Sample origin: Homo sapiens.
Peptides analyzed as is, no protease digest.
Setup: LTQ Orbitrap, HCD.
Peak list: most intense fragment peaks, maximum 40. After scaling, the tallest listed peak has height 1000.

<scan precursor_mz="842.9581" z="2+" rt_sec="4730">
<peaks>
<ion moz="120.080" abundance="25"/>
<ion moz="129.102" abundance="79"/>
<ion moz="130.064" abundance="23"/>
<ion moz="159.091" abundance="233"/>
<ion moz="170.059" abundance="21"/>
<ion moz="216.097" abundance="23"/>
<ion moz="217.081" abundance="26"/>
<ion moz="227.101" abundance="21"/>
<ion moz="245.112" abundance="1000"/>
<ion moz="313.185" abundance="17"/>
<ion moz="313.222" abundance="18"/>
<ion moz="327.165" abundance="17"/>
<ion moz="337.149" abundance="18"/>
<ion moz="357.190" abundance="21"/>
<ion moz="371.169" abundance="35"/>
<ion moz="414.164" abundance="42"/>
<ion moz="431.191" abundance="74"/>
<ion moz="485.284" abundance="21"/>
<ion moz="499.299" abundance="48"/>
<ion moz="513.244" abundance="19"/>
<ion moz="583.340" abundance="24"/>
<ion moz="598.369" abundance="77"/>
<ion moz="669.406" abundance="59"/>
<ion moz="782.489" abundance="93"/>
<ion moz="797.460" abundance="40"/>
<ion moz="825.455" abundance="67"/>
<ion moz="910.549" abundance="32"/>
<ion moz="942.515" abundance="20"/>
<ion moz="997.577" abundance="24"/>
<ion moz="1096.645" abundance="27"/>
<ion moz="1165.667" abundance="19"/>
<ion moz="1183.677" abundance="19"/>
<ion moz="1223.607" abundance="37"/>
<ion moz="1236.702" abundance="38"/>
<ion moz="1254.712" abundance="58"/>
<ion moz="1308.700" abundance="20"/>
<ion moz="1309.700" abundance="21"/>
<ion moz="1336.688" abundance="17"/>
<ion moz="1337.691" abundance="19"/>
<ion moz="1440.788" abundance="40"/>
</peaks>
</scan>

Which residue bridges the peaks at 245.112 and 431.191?
A difference of 186.079 is observed; it matches tryptophan (W), residue mass 186.079.

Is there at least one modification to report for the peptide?
Nope.

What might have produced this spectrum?
LAKWVAIQSVSAWPE (99%)

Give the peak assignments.
245.112 → y2
431.191 → y3
313.222 → b3
499.299 → b4
598.369 → b5
669.406 → b6
782.489 → b7
910.549 → b8
997.577 → b9
1096.645 → b10
1183.677 → b11
1254.712 → b12
1440.788 → b13
227.101 → y2-H2O
1165.667 → b11-H2O
583.340 → b11-H2O 2+
1236.702 → b12-H2O
216.097 → internal QS
313.185 → internal AIQ
357.190 → internal WVA
485.284 → internal AKWV
159.091 → immonium W